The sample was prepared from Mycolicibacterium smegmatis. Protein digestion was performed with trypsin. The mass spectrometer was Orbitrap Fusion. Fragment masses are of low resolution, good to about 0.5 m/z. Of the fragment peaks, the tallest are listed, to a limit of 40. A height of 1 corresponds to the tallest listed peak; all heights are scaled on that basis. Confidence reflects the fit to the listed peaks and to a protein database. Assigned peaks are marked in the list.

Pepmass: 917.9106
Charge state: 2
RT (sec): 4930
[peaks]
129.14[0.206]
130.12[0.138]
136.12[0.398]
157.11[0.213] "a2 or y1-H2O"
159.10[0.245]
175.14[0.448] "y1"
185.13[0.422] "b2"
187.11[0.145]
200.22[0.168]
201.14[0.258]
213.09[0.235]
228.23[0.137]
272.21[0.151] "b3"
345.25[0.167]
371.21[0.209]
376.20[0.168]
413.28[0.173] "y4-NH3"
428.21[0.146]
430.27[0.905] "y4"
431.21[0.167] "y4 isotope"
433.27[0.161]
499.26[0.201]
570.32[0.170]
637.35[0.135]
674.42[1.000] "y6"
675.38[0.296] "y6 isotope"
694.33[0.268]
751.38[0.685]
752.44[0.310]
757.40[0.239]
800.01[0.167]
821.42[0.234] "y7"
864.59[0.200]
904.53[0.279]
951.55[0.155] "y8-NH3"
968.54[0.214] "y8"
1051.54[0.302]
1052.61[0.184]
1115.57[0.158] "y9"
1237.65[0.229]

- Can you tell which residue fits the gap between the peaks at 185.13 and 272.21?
  Measured gap 87.08 versus residue mass 87.03: a match to serine (S).

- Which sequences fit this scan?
  LASDM[+15.9949]GEFFM[+15.9949]PFPGTR
Estimated probability: 0.99

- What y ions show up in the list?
  y1, y4, y6, y7, y8 and y9.

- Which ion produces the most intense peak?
  m/z 674.42 = y6; the last 6 residues (PFPGTR), charge 1+.